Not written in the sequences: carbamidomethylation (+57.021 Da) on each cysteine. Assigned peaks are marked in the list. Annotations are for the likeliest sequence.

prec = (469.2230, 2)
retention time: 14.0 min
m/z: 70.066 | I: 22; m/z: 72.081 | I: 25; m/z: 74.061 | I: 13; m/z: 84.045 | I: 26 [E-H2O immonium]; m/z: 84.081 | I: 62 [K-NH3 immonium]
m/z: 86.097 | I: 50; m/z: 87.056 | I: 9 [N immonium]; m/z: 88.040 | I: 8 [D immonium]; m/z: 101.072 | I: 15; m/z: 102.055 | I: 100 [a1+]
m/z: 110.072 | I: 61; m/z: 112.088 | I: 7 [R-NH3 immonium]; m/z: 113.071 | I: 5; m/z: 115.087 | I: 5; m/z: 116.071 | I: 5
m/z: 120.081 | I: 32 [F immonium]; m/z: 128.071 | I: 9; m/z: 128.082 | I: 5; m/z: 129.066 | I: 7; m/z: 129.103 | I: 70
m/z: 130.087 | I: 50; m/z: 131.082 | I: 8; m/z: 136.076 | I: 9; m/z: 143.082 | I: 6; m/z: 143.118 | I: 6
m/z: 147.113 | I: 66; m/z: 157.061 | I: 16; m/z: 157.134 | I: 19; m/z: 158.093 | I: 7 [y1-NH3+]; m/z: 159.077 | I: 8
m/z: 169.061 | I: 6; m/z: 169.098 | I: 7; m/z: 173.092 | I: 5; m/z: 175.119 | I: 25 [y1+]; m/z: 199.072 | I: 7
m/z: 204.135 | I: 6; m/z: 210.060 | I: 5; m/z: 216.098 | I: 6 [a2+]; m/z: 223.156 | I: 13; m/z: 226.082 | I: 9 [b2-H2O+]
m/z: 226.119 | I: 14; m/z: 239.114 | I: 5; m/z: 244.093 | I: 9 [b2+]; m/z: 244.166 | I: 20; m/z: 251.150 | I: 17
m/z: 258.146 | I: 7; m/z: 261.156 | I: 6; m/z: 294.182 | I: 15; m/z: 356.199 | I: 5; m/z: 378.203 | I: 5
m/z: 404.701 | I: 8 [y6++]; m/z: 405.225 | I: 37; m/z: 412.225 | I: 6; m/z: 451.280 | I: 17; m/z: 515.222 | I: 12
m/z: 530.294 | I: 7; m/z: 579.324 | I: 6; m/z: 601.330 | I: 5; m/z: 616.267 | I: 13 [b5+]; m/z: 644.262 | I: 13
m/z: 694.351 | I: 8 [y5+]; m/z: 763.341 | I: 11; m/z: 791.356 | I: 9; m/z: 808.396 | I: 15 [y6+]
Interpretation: ENKDEFR
Probability: 70%
Other candidates: anything else (30%)
Precursor neutral mass: 936.431 Da

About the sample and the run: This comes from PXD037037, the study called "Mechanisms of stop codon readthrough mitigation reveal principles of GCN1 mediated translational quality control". The study covers Caenorhabditis elegans and Homo sapiens. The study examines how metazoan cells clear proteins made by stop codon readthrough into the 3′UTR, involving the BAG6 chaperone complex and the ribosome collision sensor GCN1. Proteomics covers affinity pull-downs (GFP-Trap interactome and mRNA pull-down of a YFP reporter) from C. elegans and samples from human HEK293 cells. For digestion, trypsin was used. Note that the data were acquired on Q Exactive HF with HCD fragmentation.